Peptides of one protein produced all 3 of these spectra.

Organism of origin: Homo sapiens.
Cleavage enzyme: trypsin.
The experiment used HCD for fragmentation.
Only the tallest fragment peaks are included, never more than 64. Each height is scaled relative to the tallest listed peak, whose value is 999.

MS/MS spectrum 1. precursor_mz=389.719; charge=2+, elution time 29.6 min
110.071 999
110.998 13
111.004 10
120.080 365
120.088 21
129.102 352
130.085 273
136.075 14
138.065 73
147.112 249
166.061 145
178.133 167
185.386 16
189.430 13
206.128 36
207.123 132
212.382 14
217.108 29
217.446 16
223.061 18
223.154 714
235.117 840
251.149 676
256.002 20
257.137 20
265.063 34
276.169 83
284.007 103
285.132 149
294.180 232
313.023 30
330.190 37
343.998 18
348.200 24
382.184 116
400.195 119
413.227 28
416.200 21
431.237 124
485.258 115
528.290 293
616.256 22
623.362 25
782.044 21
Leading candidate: HLPHFK
Confidence in the match: fairly high
Peaks accounted for:
* 110.071 = Imm-H
* 235.117 = internal-PH
* 223.154 = a2
* 251.149 = b2
* 120.080 = Imm-F
* 129.102 = y1-H2O
* 528.290 = y4
* 130.085 = y1-NH3
* 147.112 = y1
* 294.180 = y2
* 285.132 = internal-HF
* 207.123 = internal-PH-CO
* 431.237 = y3
* 382.184 = internal-PHF
* 485.258 = b4
* 276.169 = y2-H2O
* 330.190 = b3-H2O
* 413.227 = y3-H2O
* 348.200 = b3
* 257.137 = internal-HF-CO

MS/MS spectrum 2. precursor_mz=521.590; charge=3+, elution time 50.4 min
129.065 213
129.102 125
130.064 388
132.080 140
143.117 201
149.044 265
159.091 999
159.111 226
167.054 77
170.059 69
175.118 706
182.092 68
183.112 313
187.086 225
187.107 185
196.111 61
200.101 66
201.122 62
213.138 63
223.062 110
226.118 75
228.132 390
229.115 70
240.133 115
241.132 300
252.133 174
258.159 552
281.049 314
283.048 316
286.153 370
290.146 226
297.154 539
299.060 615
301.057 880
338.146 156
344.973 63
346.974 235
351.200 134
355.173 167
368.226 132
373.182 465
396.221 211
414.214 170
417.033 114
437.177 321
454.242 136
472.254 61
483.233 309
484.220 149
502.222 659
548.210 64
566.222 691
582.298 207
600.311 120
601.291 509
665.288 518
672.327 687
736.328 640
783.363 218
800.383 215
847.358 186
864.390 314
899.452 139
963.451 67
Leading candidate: AGVSVWVQAVEM(ox)DR
Confidence in the match: high
Peaks accounted for:
* 159.091 = Imm-W
* 175.118 = y1
* 566.222 = y4
* 672.327 = y6-CH4SO
* 502.222 = y4-CH4SO
* 736.328 = y6
* 297.154 = b4-H2O
* 665.288 = y5
* 601.291 = y5-CH4SO
* 373.182 = y3-CH4SO
* 228.132 = b3
* 437.177 = y3
* 864.390 = y7
* 290.146 = y2
* 800.383 = y7-CH4SO
* 129.065 = b2
* 396.221 = b5-H2O
* 582.298 = b6-H2O
* 847.358 = y7-NH3
* 414.214 = internal-WVQ
* 899.452 = y8-CH4SO
* 600.311 = b6
* 963.451 = y8
* 548.210 = y4-H2O
* 472.254 = internal-VSVW

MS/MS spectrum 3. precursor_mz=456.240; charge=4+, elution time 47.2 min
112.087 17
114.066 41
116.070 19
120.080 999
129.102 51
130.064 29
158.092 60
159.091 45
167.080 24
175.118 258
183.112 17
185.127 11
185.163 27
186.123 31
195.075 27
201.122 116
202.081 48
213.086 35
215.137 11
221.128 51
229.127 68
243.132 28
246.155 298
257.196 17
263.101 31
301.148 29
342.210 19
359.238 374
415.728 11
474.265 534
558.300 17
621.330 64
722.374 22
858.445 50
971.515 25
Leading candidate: KKWDSNVIETFDIAR
Confidence in the match: high
Peaks accounted for:
* 120.080 = Imm-F
* 474.265 = y4
* 359.238 = y3
* 246.155 = y2
* 175.118 = y1
* 229.127 = y2-NH3
* 621.330 = y5
* 158.092 = y1-NH3
* 129.102 = b2^2
* 858.445 = b7
* 202.081 = internal-SN
* 159.091 = Imm-W
* 263.101 = internal-FD
* 301.148 = internal-SNV
* 243.132 = internal-IE
* 722.374 = y6
* 342.210 = y3-NH3
* 257.196 = b2
* 112.087 = Imm-R-NH3
* 558.300 = b4
* 215.137 = internal-IE-CO
* 185.127 = internal-IA

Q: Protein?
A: START domain-containing protein 10 (STARD10, Q9Y365).

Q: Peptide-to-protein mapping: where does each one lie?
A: AGVSVWVQAVEMDR (50-63), KKWDSNVIETFDIAR (93-107), HLPHFK (229-234).

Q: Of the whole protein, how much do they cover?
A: That is 35 of 291 residues, so 12%.